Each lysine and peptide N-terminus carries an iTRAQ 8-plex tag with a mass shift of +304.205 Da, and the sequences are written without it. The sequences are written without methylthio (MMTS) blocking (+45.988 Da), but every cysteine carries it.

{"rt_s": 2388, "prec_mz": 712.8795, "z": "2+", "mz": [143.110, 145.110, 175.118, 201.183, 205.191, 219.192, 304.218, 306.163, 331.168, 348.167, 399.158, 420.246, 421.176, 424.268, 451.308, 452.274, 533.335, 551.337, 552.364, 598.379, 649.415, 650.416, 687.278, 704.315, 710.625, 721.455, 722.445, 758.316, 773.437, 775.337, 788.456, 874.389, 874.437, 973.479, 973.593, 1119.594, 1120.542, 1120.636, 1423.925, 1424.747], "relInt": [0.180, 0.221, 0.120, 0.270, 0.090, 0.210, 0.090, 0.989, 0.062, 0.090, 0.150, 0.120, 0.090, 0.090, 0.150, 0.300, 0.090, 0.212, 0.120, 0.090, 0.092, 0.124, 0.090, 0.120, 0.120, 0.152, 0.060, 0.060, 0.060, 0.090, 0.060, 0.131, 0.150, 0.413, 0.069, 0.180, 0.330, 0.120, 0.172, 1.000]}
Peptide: FVVAPGEDMR
Probability: 0.99
Could also be: none in contention
Modifications: only the fixed ones | Formula: C56[13C]7H101N16[15N]O18S | Monoisotopic mass: 1423.7436 Da | Precursor mass error: +0.6 ppm | Organism: Homo sapiens
Fragment assignments: 175.118 y1, 306.163 y2, 452.274 b1, 533.335 b2-H2O, 650.416 b3, 687.278 y6-NH3, 704.315 y6, 721.455 b4, 758.316 y7-NH3, 775.337 y7, 973.479 y9, 1119.594 b8, 1424.747 precursor

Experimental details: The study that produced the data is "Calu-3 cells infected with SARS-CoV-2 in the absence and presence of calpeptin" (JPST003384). The analysed material came from Homo sapiens. Cell lysate proteins digested and fractionated (apparently cation exchange, CEX fractions); 85 min LC gradient on a TripleTOF 5600. Sample conditions: strain: Calu-3; material: cells. The peptides come from proteins digested with trypsin. The measurements were made on TripleTOF 5600.